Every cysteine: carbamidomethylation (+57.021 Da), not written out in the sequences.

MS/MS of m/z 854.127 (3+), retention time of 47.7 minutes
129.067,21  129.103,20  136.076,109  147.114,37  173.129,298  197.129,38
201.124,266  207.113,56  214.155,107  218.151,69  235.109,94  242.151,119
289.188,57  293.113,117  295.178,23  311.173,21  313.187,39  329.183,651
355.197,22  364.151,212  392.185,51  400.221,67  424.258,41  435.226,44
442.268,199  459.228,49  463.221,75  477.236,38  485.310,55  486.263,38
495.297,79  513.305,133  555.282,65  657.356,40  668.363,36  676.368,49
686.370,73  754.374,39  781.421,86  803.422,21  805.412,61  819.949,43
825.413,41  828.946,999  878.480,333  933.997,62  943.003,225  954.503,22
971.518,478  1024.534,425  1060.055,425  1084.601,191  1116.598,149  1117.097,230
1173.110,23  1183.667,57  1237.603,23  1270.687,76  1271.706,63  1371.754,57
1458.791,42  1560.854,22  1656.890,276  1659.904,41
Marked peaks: 828.946 y16^2 | 329.183 b3 | 971.518 y9 | 1024.534 y19^2 | 1060.055 y20^2 | 878.480 y17^2 | 173.129 a2 | 1656.890 y16 | 201.124 b2 | 1117.097 y21^2+i | 943.003 y18^2 | 364.151 int(AYE) | 442.268 b4 | 1084.601 y10 | 1116.598 y21^2 | 513.305 b5 | 242.151 int(LQ) | 293.113 int(YE) | 136.076 immonium Y | 214.155 int(LQ-CO) | 235.109 int(AY) | 495.297 b5-H2O | 463.221 int(AYEV) | 218.151 y2 | 400.221 y4-H2O | 933.997 y18-H2O^2 | 805.412 b7 | 1183.667 y11 | 289.188 y3 | 1371.754 y13 | 207.113 int(AY-CO) | 485.310 a5 | 392.185 int(YEV) | 676.368 b6 | 819.949 y16-H2O^2 | 1458.791 y14 | 424.258 b4-H2O | 313.187 int(QIA) | 477.236 int(IAYE) | 197.129 int(VP) | 486.263 y9^2 | 147.114 y1 | 311.173 b3-H2O | 803.422 y7 | 129.103 y1-H2O
Peptide matches: {"SLQIAYEVPTSTSVLPAKQEEAAK": 0.99}
Calculated mass: 2559.3432 Da; Share of listed intensity explained: 90%; From protein: Ectonucleoside triphosphate diphosphohydrolase 7 (ENTPD7, Q9NQZ7); Protein positions: 263-286; Measured neutral mass: 2559.359 Da

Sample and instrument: Organism of origin: Homo sapiens. Fragmentation used: HCD.